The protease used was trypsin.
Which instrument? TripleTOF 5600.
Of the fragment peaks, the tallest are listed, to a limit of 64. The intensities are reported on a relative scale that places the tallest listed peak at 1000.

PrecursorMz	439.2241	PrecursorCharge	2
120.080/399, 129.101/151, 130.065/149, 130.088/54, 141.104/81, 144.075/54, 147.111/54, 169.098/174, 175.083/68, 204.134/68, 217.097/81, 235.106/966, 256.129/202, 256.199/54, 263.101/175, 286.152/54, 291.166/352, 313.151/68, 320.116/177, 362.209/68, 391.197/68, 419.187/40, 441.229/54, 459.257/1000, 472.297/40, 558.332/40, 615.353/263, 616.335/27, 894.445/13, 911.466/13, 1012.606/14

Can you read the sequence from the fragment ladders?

The precursor sits at m/z 439.2241 with charge 2+, so the neutral mass is 876.434 Da.

Start at 19.018 (water plus a proton) and follow the y series from the C-terminus:
y1 147.111: +128.093 = K
y2 204.134: +57.023 = G
y3 291.166: +87.032 = S
y4 362.209: +71.043 = A
y5 459.257: +97.048 = P
y6 558.332: +99.075 = V
y7 615.353: +57.021 = G
What remains between the final y ion and the whole peptide (MH+)? 262.09 = a gap that could be D + F, or M + M

b series | from N-terminus | start H+ (1.007):
b2 263.101: +262.094 = a gap that could be D + F, or M + M
b 419.187: +156.086 = a gap that could be R, or G + V

These singly charged ions give only part of the sequence: <262.094>GVPASGK.

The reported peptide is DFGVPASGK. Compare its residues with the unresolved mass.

- DF: calculated 262.095, observed 262.094
Total: 876.434 Da calculated, 876.434 Da from the precursor.

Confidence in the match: almost certain, 99%
Assigned peaks: {"imm(F)": 120.080, "y1-18": 129.101, "y1-17": 130.088, "int(PA-28)": 141.104, "y1": 147.111, "int(PA)": 169.098, "y2": 204.134, "a2": 235.106, "int(PAS)": 256.129, "b2": 263.101, "y3": 291.166, "int(PASG)": 313.151, "y4": 362.209, "a4": 391.197, "b4": 419.187, "y5": 459.257, "y6": 558.332, "y7": 615.353}